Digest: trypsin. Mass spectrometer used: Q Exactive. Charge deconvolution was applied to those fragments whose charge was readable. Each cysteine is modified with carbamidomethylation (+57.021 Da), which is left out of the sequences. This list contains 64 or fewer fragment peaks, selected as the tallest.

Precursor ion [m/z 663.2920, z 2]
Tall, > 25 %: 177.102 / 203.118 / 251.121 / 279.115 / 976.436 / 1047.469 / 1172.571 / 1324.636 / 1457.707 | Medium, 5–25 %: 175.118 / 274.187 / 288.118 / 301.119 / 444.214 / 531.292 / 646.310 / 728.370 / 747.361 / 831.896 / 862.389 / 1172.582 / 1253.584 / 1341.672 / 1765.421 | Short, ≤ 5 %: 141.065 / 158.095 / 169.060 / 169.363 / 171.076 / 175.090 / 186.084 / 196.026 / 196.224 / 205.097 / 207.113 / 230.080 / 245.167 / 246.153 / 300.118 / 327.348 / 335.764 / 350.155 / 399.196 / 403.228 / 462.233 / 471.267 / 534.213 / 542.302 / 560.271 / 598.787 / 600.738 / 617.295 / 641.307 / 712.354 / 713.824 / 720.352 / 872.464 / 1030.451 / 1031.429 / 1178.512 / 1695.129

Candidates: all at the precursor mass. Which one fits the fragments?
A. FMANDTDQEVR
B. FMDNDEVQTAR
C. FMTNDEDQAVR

A = FMANDTDQEVR. Looking at matched b and y ions, we get 12 for A, 5 for B and 5 for C.

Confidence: high
Annotation:
m/z 175.118: y1 +R
m/z 274.187: y2 +V
m/z 403.228: y3 +E
m/z 531.292: y4 +Q
m/z 646.310: y5 +D
m/z 747.361: y6 +T
m/z 862.389: y7 +D
m/z 976.436: y8 +N
m/z 1047.469: y9 +A
m/z 1178.512: y10 +M
m/z 279.115: b2 +FM
m/z 350.155: b3 +A
m/z 158.095: y1-NH3
m/z 1030.451: y9-NH3
m/z 251.121: a2